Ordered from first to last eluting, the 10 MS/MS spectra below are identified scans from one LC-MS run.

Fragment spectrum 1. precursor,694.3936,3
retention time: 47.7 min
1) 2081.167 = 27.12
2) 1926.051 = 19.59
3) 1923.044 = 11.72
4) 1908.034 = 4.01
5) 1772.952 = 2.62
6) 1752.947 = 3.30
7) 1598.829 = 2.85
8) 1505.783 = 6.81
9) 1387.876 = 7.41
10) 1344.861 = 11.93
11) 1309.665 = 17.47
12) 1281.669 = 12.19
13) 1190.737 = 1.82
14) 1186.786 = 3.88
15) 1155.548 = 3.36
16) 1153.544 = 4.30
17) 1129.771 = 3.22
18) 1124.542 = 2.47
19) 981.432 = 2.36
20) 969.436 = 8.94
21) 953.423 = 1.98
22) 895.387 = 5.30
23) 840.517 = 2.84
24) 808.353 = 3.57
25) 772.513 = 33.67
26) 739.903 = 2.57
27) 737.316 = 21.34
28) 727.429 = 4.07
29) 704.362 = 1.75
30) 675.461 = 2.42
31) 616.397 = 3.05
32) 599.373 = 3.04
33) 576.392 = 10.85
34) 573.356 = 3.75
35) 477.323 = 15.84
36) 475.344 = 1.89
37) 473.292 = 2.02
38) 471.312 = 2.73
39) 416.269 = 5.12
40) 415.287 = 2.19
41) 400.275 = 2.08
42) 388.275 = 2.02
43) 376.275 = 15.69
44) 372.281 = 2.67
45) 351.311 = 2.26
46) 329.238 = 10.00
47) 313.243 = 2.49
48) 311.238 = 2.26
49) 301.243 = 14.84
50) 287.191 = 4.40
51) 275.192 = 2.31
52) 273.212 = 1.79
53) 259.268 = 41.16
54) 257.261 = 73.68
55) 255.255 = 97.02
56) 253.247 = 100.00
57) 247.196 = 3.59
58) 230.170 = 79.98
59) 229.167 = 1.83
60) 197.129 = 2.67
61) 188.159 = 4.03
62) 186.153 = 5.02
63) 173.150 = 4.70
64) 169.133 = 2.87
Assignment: [+229.1629]-VSGC[+45.9877]DASGK[+229.1629]PVVTK[+229.1629]
Posterior probability: 0.90
Precursor neutral mass: 2080.159 Da
Fragment assignments: 230.170 whole tag; 301.243 a_1; 329.238 b_1; 376.275 y_1; 388.275 a_2; 416.269 b_2; 473.292 b_3; 477.323 y_2; 573.356 internal ASGK[+229.1629]; 576.392 y_3; 599.373 internal SGK[+229.1629]P; 675.461 y_4; 737.316 b_5; 772.513 y_5; 808.353 b_6; 895.387 b_7; 1129.771 y_6; 1186.786 y_7; 1281.669 a_9; 1309.665 b_9; 1344.861 y_9; 1505.783 b_11; 1752.947 y_13; 2081.167 p

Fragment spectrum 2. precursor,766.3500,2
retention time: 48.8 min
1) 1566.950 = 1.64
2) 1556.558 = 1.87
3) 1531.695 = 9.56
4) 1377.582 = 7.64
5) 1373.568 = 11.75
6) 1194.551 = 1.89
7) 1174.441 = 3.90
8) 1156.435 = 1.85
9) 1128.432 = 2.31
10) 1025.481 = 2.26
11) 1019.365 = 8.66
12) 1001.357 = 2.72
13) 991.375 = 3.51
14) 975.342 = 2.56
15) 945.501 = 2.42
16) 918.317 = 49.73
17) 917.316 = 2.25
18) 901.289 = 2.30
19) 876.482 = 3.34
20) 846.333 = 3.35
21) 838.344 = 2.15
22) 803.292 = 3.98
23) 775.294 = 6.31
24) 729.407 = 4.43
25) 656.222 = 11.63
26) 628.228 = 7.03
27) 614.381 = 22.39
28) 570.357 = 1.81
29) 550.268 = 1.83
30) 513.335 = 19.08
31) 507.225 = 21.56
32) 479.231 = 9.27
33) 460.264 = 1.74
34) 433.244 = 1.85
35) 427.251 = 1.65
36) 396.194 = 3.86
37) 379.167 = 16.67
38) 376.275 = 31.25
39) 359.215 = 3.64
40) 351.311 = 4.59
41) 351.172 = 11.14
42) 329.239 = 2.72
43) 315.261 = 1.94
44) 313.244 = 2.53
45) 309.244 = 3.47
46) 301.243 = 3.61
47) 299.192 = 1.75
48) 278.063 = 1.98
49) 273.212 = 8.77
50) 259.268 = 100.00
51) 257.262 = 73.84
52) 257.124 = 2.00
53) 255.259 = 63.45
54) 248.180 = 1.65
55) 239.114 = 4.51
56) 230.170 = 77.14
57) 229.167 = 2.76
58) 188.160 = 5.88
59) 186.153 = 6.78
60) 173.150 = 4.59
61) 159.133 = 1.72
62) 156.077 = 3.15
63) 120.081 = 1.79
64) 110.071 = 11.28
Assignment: [+229.1629]-C[+45.9877]QC[+45.9877]FDTHK[+229.1629]
Posterior probability: 0.90
Precursor neutral mass: 1530.685 Da
Fragment assignments: 110.071 imm. H; 120.081 imm. F; 230.170 whole tag; 351.172 a_1; 376.275 y_1; 379.167 b_1; 479.231 a_2; 507.225 b_2; 513.335 y_2; 614.381 y_3; 628.228 a_3; 656.222 b_3; 729.407 y_4; 775.294 a_4; 803.292 b_4; 876.482 y_5; 901.289 b_5-NH3; 918.317 b_5; 991.375 a_6; 1001.357 b_6-H2O; 1019.365 b_6; 1025.481 y_6; 1531.695 p

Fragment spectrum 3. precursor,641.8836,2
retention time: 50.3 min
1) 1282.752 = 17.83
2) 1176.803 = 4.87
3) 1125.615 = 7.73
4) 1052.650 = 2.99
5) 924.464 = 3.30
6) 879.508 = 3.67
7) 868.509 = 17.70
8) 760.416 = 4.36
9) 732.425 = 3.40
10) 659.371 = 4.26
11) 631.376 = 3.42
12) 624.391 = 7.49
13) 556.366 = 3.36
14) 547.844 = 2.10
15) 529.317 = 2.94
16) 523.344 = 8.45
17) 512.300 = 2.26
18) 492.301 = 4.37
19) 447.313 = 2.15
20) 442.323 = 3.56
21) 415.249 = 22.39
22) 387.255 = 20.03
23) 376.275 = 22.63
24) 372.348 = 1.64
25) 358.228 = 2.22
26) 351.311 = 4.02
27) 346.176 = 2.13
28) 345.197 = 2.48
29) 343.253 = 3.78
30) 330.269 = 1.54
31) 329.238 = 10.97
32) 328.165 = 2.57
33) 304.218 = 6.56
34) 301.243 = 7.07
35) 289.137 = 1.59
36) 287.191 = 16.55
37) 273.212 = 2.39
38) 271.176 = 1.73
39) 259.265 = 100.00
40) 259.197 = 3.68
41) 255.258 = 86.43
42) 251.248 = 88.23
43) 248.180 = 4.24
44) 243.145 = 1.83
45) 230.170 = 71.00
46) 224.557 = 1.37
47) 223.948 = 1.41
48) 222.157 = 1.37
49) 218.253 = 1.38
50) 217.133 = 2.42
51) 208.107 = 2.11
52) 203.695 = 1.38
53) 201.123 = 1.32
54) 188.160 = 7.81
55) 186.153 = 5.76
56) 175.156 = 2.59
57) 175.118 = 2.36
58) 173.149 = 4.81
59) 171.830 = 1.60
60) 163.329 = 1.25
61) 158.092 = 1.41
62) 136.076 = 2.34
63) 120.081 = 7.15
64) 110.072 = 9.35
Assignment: (tmt)-GQPFTFK(tmt)
Posterior probability: 0.99
Molecular formula: C56[13C]8H97N11[15N]2O14
Mass error: +3.1 ppm
Cleavages seen: 6 of 6
Precursor neutral mass: 1281.753 Da
Fragment assignments: 120.081 imm. F; 230.170 whole tag; 259.197 a_1; 287.191 b_1; 328.165 internal PFT-H2O; 346.176 internal PFT; 376.275 y_1; 387.255 a_2; 415.249 b_2; 512.300 b_3; 523.344 y_2; 624.391 y_3; 631.376 a_4; 659.371 b_4; 732.425 a_5; 760.416 b_5; 868.509 y_5; 1282.752 p

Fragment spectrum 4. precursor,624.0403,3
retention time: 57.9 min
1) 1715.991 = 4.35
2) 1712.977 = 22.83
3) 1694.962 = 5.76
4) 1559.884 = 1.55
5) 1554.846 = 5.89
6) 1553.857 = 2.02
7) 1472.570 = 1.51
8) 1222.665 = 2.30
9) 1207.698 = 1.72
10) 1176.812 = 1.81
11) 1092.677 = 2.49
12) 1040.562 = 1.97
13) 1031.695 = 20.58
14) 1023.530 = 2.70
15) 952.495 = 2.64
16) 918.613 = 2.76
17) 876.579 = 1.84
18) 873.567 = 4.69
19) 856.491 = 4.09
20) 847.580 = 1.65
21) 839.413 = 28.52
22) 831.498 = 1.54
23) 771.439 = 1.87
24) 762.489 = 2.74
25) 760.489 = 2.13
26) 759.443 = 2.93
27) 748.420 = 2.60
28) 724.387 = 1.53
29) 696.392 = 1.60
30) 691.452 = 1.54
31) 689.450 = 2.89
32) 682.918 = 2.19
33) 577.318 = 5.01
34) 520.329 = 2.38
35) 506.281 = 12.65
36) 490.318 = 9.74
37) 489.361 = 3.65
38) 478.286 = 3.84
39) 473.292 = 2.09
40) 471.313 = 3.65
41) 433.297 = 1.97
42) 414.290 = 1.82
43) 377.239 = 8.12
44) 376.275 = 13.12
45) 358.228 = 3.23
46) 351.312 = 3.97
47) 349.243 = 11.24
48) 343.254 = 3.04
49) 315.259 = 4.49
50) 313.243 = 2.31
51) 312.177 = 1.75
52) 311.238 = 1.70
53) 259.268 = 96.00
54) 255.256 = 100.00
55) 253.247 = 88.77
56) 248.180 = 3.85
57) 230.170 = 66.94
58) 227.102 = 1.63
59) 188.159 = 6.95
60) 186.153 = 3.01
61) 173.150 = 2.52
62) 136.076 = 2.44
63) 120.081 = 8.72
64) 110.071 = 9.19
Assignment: (tmt)-FEAFDLAK(tmt)NK(tmt)
Posterior probability: 0.99
Molecular formula: C79[13C]12H143N16[15N]3O22
Mass error: +1.2 ppm
Cleavages seen: 9 of 9
Precursor neutral mass: 1869.099 Da
Fragment assignments: 120.081 imm. F; 230.170 whole tag; 349.243 a_1; 376.275 y_1; 377.239 b_1; 473.292 y_2-NH3; 478.286 a_2; 490.318 y_2; 506.281 b_2; 577.318 b_3; 682.918 y_8²⁺; 696.392 a_4; 724.387 b_4; 839.413 b_5; 847.580 y_3; 918.613 y_4; 952.495 b_6; 1023.530 b_7; 1031.695 y_5

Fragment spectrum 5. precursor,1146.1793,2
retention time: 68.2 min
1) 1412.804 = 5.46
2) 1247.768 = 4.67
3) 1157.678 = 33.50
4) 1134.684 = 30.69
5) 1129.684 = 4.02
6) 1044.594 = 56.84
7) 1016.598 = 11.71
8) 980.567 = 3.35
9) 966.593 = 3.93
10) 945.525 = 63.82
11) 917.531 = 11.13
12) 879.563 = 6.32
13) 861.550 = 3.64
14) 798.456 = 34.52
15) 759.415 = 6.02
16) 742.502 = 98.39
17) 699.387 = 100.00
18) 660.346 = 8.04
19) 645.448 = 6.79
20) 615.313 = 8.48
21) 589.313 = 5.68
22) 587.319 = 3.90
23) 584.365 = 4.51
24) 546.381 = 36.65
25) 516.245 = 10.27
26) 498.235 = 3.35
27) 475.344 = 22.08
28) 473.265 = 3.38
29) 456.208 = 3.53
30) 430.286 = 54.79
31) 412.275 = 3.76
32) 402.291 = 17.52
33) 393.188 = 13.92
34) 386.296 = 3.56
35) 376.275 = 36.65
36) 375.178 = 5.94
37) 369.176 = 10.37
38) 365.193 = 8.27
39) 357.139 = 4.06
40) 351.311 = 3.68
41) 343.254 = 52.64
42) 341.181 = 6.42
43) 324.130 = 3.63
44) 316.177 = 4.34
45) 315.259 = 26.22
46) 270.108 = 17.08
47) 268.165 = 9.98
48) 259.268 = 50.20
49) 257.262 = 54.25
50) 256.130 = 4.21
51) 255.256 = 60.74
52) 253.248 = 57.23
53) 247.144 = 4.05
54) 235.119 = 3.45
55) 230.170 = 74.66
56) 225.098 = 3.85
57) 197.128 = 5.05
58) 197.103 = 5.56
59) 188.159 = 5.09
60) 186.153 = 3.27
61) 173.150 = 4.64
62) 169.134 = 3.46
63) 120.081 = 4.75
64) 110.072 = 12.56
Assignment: (tmt)-LSPGDVFVIPASHPVAVK(tmt)
Posterior probability: 0.99
Molecular formula: C102[13C]8H177N23[15N]2O27
Mass error: -0.6 ppm
Cleavages seen: 15 of 17
Precursor neutral mass: 2290.344 Da
Fragment assignments: 110.072 imm. H; 120.081 imm. F; 169.134 internal PV-CO; 197.103 internal SH-CO; 197.128 internal PV; 225.098 internal SH; 230.170 whole tag; 235.119 internal HP; 247.144 internal VF; 256.130 internal PAS; 268.165 internal PVA; 270.108 internal PGD; 315.259 a_1; 343.254 b_1; 357.139 internal SPGD; 369.176 internal PGDV; 376.275 y_1; 393.188 internal PASH; 402.291 a_2; 412.275 b_2-H2O; 430.286 b_2; 475.344 y_2; 516.245 internal PGDVF; 546.381 y_3; 584.365 b_4; 589.313 internal PASHPV; 615.313 internal PGDVFV; 645.448 y_4; 699.387 b_5; 742.502 y_5; 798.456 b_6; 879.563 y_6; 917.531 a_7; 945.525 b_7; 966.593 y_7; 1016.598 a_8; 1044.594 b_8; 1129.684 a_9; 1134.684 y_9; 1157.678 b_9; 1247.768 y_10; 1412.804 b_12

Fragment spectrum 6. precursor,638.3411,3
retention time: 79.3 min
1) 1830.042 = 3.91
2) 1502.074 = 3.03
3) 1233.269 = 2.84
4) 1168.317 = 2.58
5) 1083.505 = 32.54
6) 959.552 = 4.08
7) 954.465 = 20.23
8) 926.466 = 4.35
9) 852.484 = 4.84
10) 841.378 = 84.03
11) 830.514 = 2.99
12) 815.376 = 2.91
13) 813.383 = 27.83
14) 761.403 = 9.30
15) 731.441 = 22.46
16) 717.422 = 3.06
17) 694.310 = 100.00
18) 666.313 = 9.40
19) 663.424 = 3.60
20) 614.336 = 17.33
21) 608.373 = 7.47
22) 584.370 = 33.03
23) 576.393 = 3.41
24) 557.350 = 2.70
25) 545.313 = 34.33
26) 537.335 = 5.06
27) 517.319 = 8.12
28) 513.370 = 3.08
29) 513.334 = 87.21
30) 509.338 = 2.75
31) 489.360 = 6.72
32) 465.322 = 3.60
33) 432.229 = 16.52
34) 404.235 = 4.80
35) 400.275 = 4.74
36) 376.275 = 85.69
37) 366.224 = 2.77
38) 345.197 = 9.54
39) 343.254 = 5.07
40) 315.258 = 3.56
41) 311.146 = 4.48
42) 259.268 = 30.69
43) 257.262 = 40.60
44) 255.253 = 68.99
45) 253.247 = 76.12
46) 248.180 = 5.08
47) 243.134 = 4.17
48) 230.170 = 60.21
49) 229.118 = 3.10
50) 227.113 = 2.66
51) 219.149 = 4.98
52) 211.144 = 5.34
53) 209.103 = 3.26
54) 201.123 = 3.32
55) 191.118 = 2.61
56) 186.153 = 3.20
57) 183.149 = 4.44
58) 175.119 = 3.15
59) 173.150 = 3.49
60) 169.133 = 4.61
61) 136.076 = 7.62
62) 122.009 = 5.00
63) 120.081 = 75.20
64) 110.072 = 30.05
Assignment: [+229.1629]-DSLC[+45.9877]FIEVFAHK[+229.1629]
Posterior probability: 0.90
Precursor neutral mass: 1912.001 Da
Fragment assignments: 110.072 imm. H; 120.081 imm. F; 201.123 internal SL; 209.103 internal AH; 229.118 internal EV; 230.170 whole tag; 243.134 internal IE; 345.197 b_1; 366.224 y_4²⁺; 376.275 y_1; 404.235 a_2; 432.229 b_2; 513.334 y_2; 517.319 a_3; 545.313 b_3; 584.370 y_3; 666.313 a_4; 694.310 b_4; 731.441 y_4; 813.383 a_5; 830.514 y_5; 841.378 b_5; 926.466 a_6; 954.465 b_6; 959.552 y_6; 1083.505 b_7

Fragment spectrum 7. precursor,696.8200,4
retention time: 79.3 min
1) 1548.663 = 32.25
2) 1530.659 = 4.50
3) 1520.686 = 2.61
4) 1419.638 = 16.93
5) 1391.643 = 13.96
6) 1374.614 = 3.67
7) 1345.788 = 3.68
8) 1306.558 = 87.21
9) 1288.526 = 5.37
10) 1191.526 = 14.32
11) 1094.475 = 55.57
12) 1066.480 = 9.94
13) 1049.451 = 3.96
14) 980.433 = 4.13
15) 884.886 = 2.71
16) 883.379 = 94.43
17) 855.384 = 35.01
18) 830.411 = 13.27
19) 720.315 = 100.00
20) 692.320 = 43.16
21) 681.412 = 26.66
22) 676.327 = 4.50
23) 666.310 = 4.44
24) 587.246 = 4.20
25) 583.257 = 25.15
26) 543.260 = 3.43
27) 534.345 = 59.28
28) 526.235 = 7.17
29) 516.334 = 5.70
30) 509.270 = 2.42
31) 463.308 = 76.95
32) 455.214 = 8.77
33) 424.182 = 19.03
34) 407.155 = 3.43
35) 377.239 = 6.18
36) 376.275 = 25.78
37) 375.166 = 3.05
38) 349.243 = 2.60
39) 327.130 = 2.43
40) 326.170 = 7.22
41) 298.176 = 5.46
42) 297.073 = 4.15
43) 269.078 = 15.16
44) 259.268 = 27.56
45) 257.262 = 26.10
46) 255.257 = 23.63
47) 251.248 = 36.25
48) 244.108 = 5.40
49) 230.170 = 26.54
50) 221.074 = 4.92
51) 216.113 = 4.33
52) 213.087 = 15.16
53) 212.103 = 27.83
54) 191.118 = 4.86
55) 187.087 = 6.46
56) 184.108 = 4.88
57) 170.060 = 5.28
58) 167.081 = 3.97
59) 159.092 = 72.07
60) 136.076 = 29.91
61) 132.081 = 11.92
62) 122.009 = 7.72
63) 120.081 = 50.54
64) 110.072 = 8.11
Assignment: [+229.1629]-FC[+45.9877]GHYPNPDIEYGWC[+45.9877]FASK[+229.1629]
Posterior probability: 0.90
Precursor neutral mass: 2783.251 Da
Fragment assignments: 110.072 imm. H; 120.081 imm. F; 136.076 imm. Y; 159.092 imm. W; 184.108 internal PN-CO; 212.103 internal PN; 213.087 internal PD; 216.113 internal GW-CO; 230.170 whole tag; 244.108 internal GW; 269.078 internal C[+45.9877]F-CO; 297.073 internal C[+45.9877]F; 326.170 internal PDI; 327.130 internal NPD; 349.243 a_1; 375.166 internal YPN; 376.275 y_1; 377.239 b_1; 424.182 internal PNPD; 455.214 internal PDIE; 463.308 y_2; 516.334 y_3-H2O; 526.235 b_2; 534.345 y_3; 583.257 b_3; 666.310 internal PNPDIE; 681.412 y_4; 692.320 p-H2O⁴⁺; 720.315 b_4; 830.411 y_5; 855.384 a_5; 883.379 b_5; 884.886 b_13²⁺; 980.433 b_6; 1066.480 a_7; 1094.475 b_7; 1191.526 b_8; 1306.558 b_9; 1391.643 a_10; 1419.638 b_10; 1530.659 b_11-H2O

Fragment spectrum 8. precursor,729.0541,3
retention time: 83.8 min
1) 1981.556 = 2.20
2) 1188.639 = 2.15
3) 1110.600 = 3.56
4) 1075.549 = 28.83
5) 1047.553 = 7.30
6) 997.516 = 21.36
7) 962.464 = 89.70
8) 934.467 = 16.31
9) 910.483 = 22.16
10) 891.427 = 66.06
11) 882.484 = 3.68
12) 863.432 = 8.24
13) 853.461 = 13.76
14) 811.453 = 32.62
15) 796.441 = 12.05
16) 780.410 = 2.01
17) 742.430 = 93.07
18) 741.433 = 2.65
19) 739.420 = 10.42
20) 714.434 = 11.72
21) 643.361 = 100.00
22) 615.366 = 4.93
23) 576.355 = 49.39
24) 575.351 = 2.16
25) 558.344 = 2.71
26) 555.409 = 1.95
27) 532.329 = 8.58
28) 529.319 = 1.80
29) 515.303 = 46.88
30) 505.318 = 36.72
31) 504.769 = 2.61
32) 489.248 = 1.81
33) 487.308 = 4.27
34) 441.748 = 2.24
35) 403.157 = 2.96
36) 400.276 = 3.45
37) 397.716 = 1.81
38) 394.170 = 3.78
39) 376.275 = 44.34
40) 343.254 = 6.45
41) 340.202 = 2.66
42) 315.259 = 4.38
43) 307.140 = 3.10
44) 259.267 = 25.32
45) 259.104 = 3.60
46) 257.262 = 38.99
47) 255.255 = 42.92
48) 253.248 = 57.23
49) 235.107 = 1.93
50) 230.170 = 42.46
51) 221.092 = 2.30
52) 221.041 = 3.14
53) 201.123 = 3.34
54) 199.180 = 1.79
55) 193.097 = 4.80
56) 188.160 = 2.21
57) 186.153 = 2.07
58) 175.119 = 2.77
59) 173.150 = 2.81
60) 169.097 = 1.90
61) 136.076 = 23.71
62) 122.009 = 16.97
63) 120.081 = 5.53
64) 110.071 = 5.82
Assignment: [+229.1629]-IGDQVC[+45.9877]ALLSGGGYAEK[+229.1629]
Posterior probability: 0.90
Precursor neutral mass: 2184.140 Da
Fragment assignments: 136.076 imm. Y; 193.097 internal GY-CO; 201.123 internal LS; 221.041 internal C[+45.9877]A; 221.092 internal GY; 230.170 whole tag; 235.107 internal YA; 259.104 internal SGGG; 315.259 a_1; 343.254 b_1; 376.275 y_1; 400.276 b_2; 487.308 a_3; 505.318 y_2; 515.303 b_3; 558.344 y_3-H2O; 576.355 y_3; 615.366 a_4; 643.361 b_4; 714.434 a_5; 739.420 y_4; 742.430 b_5; 796.441 y_5; 853.461 y_6; 863.432 a_6; 891.427 b_6; 910.483 y_7; 934.467 a_7; 962.464 b_7; 997.516 y_8; 1047.553 a_8; 1075.549 b_8; 1110.600 y_9; 1188.639 b_9

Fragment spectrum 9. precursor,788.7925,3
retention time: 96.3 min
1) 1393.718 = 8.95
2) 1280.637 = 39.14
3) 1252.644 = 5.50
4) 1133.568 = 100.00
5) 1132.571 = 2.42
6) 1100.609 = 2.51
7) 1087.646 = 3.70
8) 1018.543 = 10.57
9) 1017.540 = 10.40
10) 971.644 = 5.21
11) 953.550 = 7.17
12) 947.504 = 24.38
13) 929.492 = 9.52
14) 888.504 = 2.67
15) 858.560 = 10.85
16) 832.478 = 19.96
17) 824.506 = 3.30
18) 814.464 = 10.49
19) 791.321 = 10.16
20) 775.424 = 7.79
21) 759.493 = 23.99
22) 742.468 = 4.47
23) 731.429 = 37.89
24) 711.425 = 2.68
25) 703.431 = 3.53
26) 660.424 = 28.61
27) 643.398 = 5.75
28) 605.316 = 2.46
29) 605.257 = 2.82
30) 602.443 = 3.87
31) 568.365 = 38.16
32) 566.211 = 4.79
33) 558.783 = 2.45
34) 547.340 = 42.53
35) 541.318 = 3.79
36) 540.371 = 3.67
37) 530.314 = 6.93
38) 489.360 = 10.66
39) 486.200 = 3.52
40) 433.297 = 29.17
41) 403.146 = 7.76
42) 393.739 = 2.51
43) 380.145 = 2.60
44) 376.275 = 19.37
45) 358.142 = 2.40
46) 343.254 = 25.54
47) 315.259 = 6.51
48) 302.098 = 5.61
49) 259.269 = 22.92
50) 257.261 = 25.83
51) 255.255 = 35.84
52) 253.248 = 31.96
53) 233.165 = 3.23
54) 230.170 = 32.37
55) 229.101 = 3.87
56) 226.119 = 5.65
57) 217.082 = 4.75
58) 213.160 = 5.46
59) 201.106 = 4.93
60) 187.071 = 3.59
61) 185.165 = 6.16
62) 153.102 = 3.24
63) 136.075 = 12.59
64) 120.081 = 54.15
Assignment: (tmt)-LM(ox)DLGLEFIPMEQIIK(tmt)
Posterior probability: 0.90
Molecular formula: C103[13C]8H184N20[15N]2O29S2
Mass error: +13.0 ppm
Cleavages seen: 9 of 15
Precursor neutral mass: 2363.356 Da
Fragment assignments: 120.081 imm. F; 230.170 whole tag; 315.259 a_1; 343.254 b_1; 376.275 y_1; 489.360 y_2; 541.318 b_3-CH4SO; 602.443 y_3; 605.316 b_3; 711.425 b_5-CH4SO; 775.424 b_5; 824.506 b_6-CH4SO; 888.504 b_6; 953.550 b_7-CH4SO; 1017.540 b_7; 1018.543 b_7 iso1; 1087.646 y_7

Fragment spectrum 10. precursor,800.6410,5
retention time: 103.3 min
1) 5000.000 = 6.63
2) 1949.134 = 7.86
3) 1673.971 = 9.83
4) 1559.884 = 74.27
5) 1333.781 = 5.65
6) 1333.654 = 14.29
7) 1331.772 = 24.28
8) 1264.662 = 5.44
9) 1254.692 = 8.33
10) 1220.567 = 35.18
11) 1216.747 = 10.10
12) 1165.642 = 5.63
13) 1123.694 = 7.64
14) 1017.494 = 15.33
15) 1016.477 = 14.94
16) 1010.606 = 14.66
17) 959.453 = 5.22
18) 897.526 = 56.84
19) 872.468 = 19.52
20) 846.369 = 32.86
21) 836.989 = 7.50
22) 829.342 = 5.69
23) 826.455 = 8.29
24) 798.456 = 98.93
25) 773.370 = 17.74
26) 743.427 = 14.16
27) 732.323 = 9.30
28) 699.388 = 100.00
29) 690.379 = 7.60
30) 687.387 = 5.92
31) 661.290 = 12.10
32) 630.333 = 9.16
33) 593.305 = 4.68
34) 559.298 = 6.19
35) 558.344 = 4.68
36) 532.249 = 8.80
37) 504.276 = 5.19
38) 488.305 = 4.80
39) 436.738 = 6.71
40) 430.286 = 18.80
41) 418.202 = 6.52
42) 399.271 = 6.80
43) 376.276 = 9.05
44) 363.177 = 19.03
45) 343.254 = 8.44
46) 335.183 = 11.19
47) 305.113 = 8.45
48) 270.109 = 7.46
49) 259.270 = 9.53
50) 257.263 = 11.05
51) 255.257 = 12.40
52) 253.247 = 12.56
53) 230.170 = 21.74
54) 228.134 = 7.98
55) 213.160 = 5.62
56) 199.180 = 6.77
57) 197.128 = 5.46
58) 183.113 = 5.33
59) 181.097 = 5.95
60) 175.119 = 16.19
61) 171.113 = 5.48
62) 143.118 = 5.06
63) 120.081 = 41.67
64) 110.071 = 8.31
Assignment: (tmt)-LSPGDVVIIPAGHPVAITASSNLNLLGFGINAENNER
Posterior probability: 0.99
Molecular formula: C174[13C]4H289N48[15N]O55
Mass error: +6.4 ppm
Cleavages seen: 18 of 36
Precursor neutral mass: 3998.169 Da
Fragment assignments: 110.071 imm. H; 120.081 imm. F; 143.118 internal VA-CO; 171.113 internal VA; 175.119 y_1; 197.128 internal PV; 213.160 internal VI; 228.134 internal NL; 230.170 whole tag; 270.109 internal PGD; 343.254 b_1; 363.177 internal PAGH; 418.202 y_3; 430.286 b_2; 532.249 y_4; 559.298 internal PAGHPV; 661.290 y_5; 699.388 b_5; 732.323 y_6; 743.427 b_13²⁺; 798.456 b_6; 829.342 y_7-NH3; 846.369 y_7; 897.526 b_7; 959.453 y_8; 1010.606 b_8; 1016.477 y_9; 1123.694 b_9; 1220.567 y_11; 1333.654 y_12; 1949.134 b_18-H2O

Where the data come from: Sample organism: Lathyrus oleraceus subsp. oleraceus. Sample details: material: seed protein isolate. Digestion was done with trypsin. Instrument: Q Exactive.